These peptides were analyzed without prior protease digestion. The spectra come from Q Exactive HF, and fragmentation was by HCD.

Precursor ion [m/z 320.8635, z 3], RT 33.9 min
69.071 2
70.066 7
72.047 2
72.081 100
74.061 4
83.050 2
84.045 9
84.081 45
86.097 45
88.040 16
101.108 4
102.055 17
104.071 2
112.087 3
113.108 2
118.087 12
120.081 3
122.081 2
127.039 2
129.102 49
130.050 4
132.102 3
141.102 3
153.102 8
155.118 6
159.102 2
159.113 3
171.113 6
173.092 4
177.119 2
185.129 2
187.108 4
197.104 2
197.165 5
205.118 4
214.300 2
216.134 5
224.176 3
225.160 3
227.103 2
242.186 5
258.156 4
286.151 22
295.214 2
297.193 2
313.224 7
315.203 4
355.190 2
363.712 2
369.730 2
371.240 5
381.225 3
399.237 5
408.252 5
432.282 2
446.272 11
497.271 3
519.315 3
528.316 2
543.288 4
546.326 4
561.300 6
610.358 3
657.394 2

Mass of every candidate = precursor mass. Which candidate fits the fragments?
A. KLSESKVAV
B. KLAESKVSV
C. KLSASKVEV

KLAESKVSV, option B.

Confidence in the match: 0.99
Peak annotations: immonium V at 72.081, immonium E-H2O at 84.045, immonium K-NH3 at 84.081, immonium L/I at 86.097, a1 at 101.108, immonium E at 102.055, y1 at 118.087, y2-H2O at 187.108, y2 at 205.118, b2-H2O at 224.176, b2-NH3 at 225.160, b2 at 242.186, b3-H2O at 295.214, int SKV-H2O at 297.193, b3 at 313.224, int SKV at 315.203, b7-H2O(2+) at 369.730, y4 at 432.282, y5 at 519.315, b6 at 657.394